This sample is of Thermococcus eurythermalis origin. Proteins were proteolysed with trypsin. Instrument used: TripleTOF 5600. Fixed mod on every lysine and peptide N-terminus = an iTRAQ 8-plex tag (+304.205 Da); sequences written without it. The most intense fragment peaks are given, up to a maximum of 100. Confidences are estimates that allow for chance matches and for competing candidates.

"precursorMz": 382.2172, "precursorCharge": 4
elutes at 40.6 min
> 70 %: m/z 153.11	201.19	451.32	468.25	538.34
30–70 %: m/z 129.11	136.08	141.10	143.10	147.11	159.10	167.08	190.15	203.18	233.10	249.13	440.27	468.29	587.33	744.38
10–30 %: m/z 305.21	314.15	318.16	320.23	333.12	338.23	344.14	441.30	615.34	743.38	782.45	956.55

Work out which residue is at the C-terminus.
K, that is, lysine.

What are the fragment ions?
451.32	y(1)+
538.34	y(2)+
440.27	a(1)+
744.38	b(3)+
468.29	b(1)+
136.08	imm(Y)
587.33	a(2)+
615.34	b(2)+
305.21	whole tag
782.45	y(4)+

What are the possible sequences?
YFEMLSK [confident]